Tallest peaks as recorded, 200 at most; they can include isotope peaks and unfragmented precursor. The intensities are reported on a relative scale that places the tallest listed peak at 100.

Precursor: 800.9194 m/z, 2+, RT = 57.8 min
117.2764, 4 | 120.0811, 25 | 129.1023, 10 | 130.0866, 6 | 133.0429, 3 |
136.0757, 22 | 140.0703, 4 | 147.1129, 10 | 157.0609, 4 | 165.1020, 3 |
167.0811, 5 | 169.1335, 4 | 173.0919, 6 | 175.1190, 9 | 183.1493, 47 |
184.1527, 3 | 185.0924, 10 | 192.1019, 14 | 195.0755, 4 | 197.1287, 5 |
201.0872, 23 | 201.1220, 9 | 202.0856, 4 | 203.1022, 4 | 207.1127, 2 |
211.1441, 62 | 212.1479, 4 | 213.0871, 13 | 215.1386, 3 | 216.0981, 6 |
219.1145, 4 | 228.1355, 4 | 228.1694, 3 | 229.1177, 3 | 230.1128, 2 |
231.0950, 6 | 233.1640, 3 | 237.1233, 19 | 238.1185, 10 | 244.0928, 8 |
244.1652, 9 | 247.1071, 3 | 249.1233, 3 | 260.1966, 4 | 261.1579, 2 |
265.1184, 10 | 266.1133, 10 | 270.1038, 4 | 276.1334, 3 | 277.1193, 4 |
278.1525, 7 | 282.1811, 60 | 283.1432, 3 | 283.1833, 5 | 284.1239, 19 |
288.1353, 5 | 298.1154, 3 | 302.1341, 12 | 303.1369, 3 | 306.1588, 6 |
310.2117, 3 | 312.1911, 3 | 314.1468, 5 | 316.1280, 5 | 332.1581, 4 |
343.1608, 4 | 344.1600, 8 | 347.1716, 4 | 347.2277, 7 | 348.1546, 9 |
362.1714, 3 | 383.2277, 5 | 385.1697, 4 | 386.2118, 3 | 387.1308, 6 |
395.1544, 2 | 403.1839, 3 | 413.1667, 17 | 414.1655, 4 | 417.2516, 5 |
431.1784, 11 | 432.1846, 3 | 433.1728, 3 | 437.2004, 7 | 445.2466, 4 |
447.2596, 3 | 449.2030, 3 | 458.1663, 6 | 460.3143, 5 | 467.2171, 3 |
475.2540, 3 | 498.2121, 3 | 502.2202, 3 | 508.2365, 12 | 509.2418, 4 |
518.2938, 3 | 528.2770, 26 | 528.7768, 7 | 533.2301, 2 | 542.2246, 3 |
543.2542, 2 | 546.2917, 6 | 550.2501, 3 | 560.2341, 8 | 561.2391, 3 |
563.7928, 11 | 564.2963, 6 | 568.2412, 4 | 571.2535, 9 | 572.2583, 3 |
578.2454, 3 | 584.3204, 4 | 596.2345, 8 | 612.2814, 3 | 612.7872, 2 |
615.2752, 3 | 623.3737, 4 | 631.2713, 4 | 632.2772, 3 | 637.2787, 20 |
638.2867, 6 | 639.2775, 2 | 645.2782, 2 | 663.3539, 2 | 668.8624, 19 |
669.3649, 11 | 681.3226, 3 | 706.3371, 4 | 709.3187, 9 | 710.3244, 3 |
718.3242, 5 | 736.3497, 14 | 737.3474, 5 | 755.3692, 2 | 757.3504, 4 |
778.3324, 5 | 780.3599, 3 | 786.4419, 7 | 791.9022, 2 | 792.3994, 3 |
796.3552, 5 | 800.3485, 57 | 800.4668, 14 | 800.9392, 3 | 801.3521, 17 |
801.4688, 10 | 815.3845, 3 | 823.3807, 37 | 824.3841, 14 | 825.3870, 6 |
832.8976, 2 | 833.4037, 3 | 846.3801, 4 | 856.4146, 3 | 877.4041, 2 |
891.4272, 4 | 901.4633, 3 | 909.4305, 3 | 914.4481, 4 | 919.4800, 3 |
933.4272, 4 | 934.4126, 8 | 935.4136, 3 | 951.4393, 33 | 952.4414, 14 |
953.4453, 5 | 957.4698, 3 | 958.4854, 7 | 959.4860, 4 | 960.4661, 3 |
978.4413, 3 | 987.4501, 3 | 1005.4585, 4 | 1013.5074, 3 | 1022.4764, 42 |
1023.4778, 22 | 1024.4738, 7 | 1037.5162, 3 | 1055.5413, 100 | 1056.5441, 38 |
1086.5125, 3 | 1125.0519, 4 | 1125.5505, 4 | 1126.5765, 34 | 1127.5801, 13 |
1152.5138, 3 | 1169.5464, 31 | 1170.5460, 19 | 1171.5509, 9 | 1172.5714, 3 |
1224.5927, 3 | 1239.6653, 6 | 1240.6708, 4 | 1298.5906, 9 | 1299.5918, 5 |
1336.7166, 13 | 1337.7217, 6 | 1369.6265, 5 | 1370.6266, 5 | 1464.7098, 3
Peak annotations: 147.1129 y1+ +K; 260.1966 y2+ +I; 347.2277 y3+ +S; 460.3143 y4+ +I; 623.3737 y5+ +Y; 786.4419 y6+ +Y; 901.4633 y7+ +D; 958.4854 y8+ +G; 1055.5413 y9+ +P; 528.2770 y9++; 1126.5765 y10+ +A; 563.7928 y10++; 1239.6653 y11+ +L; 1336.7166 y12+ +P; 668.8624 y12++; 265.1184 b2+ +YT; 362.1714 b3+ +P; 475.2540 b4+ +L; 546.2917 b5+ +A; 815.3845 b8+ +PGD; 129.1023 y1-H2O+; 130.0866 y1-NH3+; 247.1071 b2-H2O+; 344.1600 b3-H2O+; 237.1233 a2+; 447.2596 a4+; 518.2938 a5+; 792.3994 precursor-NH3++; 282.1811 internal PLA; 312.1911 internal TPL; 383.2277 internal TPLA; 433.1728 internal PGDY; 596.2345 internal PGDYY; 709.3187 internal PGDYYI; 136.0757 Imm-Y; 283.1833 internal PLA isotope; 528.7768 y9++ isotope; 564.2963 y10++ isotope; 669.3649 y12++ isotope; 710.3244 internal PGDYYI isotope; 959.4860 y8+ isotope; 1056.5441 y9+ isotope; 1127.5801 y10+ isotope; 1240.6708 y11+ isotope; 1337.7217 y12+ isotope
Assignment: YTPLAPGDYYISIK
Confidence in the match: 99%
Alternatives: n/a
Modified residues: none
Chemical formula: C77H113N15O22
Calculated mass: 1599.8185 Da
Matched intensity: 32%
Bonds covered: 12 of 13
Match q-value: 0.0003
From protein: Filamin (PSYICH_LOCUS4462, A0A9P0GBA2)
Species: Psylliodes chrysocephalus
Measured neutral mass: 1599.824 Da
Residues the ladder does not order: Y1-T2
Apparently also in the isolation window: ETAEFAQSVEAMMR (2+), giving 175.1190 y1+; 302.1341 b3+; 306.1588 y2+; 431.1784 b4+; 437.2004 y3+; 508.2365 y4+; 578.2454 b5+; 637.2787 y5+; 736.3497 y6+; 823.3807 y7+; 951.4393 y8+; 1022.4764 y9+; 1169.5464 y10+; 1298.5906 y11+; 1369.6265 y12+

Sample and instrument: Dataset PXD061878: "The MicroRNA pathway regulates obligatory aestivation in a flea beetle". This one is from Psylliodes chrysocephalus. The sample: material: whole body, adult females (pool of 4). The protease used was trypsin. Mass spectrometer Q Exactive, fragmentation HCD.